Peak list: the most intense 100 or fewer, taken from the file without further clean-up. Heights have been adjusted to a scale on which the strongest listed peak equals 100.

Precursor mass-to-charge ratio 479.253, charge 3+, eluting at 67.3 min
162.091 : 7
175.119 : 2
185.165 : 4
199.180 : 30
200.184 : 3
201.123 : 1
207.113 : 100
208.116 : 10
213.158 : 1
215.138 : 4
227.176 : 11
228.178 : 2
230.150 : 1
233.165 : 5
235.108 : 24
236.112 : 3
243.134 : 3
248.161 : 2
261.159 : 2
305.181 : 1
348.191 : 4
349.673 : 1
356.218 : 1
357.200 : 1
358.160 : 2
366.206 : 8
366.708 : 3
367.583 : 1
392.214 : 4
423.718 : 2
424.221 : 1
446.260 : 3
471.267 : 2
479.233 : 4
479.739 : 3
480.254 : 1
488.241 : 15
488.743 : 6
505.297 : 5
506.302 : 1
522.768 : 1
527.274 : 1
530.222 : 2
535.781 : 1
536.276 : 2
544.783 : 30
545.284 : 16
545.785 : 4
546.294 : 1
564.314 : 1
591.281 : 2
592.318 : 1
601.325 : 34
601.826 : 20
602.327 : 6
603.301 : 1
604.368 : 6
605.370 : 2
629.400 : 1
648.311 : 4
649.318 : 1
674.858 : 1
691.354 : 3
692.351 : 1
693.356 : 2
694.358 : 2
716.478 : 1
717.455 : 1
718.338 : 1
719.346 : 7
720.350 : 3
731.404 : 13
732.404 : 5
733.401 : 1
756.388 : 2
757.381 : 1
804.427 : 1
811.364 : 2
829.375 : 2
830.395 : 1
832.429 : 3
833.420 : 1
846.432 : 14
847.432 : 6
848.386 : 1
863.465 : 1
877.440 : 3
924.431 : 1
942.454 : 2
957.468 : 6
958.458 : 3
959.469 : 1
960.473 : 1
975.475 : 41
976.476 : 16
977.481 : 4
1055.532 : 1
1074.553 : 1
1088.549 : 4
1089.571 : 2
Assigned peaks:
- y2, 248.16
- y4, 446.26
- y6, 731.40
- y6^2, 366.21
- y7, 846.43
- y7^2, 423.72
- y8, 975.48
- y8^2, 488.24
- y9, 1088.55
- y9^2, 544.78
- y10^2, 601.33
- y11^2, 674.86
- b2, 235.11
- b3, 348.19
- y2-H2O, 230.15
- y6-H2O^2, 357.20
- y8-H2O, 957.47
- y9-H2O^2, 535.78
- y10-H2O^2, 592.32
- a2, 207.11
- internal LI-CO, 199.18
- internal IE-CO, 215.14
- internal LI, 227.18
- internal FL-CO, 233.17
- internal IE, 243.13
- internal FL, 261.16
- internal LIE, 356.22
- internal IED, 358.16
- internal EDER, 530.22
- internal LI-CO M+1, 200.18
- a2 M+1, 208.12
- internal LI M+1, 228.18
- b2 M+1, 236.11
- y6^2 M+1, 366.71
- y7^2 M+1, 424.22
- y8^2 M+1, 488.74
- y9^2 M+1, 545.28
- y9^2 M+2, 545.79
- y10^2 M+1, 601.83
- y10^2 M+2, 602.33
- y6 M+1, 732.40
- y6 M+2, 733.40
- y7 M+1, 847.43
- y8 M+1, 976.48
- y8 M+2, 977.48
Peptide call: SFLIEDERPTTK
P(correct): 99%
Chemical formula: C63H102N16O22
Theoretical neutral mass: 1434.7355 Da
Share of listed intensity explained: 81%
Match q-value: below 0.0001
Protein's organism: Aquifex aeolicus
Observed mass: 1434.737 Da
Probable second peptide in the scan: RYVGDGAIVLSSAK, 3+, precursor 479.27. Ions: y3 305.18, y4 392.21, y5 505.30, y6 604.37, b6 648.31, y7 717.46, b7 719.35, b8 832.43

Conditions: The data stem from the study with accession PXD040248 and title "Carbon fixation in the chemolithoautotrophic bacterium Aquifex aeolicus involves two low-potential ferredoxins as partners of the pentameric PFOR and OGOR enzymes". The biological source of the sample is Aquifex aeolicus. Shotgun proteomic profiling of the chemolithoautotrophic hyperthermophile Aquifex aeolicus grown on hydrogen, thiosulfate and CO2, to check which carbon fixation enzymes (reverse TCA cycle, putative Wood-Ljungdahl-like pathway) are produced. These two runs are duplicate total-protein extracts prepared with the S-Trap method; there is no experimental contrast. Recorded for this sample: strain: VF5; material: cells; medium: SME mineral medium with H2/CO2 and thiosulfate; time: late exponential phase; extract: soluble fraction. The peptides come from proteins digested with trypsin. Instrument: Q Exactive; fragmentation: HCD.